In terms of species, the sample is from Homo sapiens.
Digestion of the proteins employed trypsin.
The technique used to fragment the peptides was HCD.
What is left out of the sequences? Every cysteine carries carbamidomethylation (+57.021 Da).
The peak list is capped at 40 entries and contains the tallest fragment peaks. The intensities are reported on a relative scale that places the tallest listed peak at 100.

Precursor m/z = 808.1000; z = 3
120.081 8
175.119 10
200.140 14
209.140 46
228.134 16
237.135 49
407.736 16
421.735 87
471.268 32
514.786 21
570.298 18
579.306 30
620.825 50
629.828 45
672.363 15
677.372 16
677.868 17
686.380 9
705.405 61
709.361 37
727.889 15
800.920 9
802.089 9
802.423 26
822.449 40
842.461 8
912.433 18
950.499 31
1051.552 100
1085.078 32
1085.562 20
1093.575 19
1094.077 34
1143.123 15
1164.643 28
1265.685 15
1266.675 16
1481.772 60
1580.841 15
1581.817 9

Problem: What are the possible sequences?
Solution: HVQVAVAHVSETITQLNLSGYR, probability 0.99

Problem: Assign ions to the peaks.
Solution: 175.119 y1 | 709.361 y6 | 822.449 y7 | 950.499 y8 | 1051.552 y9 | 1164.643 y10 | 1265.685 y11 | 1481.772 y13 | 1580.841 y14 | 1093.575 y20++ | 1143.123 y21++ | 237.135 b2 | 705.405 b7 | 842.461 b8 | 421.735 b8++ | 471.268 b9++ | 514.786 b10++ | 579.306 b11++ | 629.828 b12++ | 686.380 b13++ | 800.920 b15++ | 1085.078 y20-NH3++ | 570.298 b11-H2O++ | 620.825 b12-H2O++ | 677.372 b13-H2O++ | 677.868 b13-NH3++ | 727.889 b14-H2O++ | 209.140 a2 | 802.089 precursor-H2O+++ | 802.423 precursor-NH3+++ | 200.140 internal VQ-CO | 228.134 internal VQ | 1094.077 y20++ isotope

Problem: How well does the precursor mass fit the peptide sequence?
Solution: Expected m/z 808.0994; deviation +0.7 ppm.

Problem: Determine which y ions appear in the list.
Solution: y1, y6, y7, y8, y9, y10, y11, y13, y14, y20 and y21.